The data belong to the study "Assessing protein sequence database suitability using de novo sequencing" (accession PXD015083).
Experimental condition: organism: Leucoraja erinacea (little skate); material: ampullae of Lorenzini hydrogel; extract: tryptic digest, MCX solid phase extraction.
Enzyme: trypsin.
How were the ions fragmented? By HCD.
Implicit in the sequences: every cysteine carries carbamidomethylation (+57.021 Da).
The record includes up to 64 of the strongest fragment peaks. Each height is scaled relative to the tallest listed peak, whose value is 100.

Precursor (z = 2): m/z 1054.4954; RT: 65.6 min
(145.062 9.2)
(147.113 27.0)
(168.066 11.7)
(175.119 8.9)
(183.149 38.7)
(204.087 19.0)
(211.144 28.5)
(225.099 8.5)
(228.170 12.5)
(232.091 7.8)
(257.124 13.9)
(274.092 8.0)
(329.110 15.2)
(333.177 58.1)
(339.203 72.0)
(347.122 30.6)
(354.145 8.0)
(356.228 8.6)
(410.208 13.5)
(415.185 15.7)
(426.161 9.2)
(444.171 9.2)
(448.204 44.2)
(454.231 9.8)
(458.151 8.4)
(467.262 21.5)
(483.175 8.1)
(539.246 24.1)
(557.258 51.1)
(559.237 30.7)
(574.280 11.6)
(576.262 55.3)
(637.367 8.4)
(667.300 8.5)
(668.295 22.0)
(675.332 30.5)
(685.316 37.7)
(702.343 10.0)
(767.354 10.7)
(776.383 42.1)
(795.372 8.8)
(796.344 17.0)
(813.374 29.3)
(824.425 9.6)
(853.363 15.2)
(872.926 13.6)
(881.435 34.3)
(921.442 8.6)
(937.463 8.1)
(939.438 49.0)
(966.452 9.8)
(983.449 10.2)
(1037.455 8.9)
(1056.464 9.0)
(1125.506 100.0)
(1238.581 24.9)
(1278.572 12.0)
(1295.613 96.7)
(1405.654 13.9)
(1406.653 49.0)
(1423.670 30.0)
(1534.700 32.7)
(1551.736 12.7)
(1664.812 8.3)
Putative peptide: SGSDPLQQGIADYTVQDGEK
Reliability: almost certain
Molecular formula: C88H138N24O36
Error: +2.7 ppm
Cleavages seen: 16 of 19
From protein: Transcobalamin 1 (TCN1, A0A0B4UD87)
Protein positions: 390-409
Neutral mass: 2106.976 Da
Fragment matches: 147.113 is y1, 333.177 is y3, 448.204 is y4, 576.262 is y5, 675.332 is y6, 776.383 is y7, 939.438 is y8, 1125.506 is y10, 1238.581 is y11, 1295.613 is y12, 1423.670 is y13, 1551.736 is y14, 1664.812 is y15, 881.435 is y16(2+), 145.062 is b2, 232.091 is b3, 347.122 is b4, 444.171 is b5, 557.258 is b6, 685.316 is b7, 813.374 is b8, 559.237 is y5-17, 921.442 is y8-18, 1037.455 is y9-17, 1278.572 is y12-17, 1405.654 is y13-18, 1406.653 is y13-17, 1534.700 is y14-17, 767.354 is y14-18(2+), 872.926 is y16-17(2+), 329.110 is b4-18, 426.161 is b5-18, 539.246 is b6-18, 667.300 is b7-18, 668.295 is b7-17, 795.372 is b8-18, 796.344 is b8-17, 853.363 is b9-17, 966.452 is b10-17, 183.149 is int PL-28, 211.144 is int PL, 257.124 is int QQ, 339.203 is int PLQ, 454.231 is int DPLQ, 467.262 is int PLQQ, 637.367 is int PLQQGI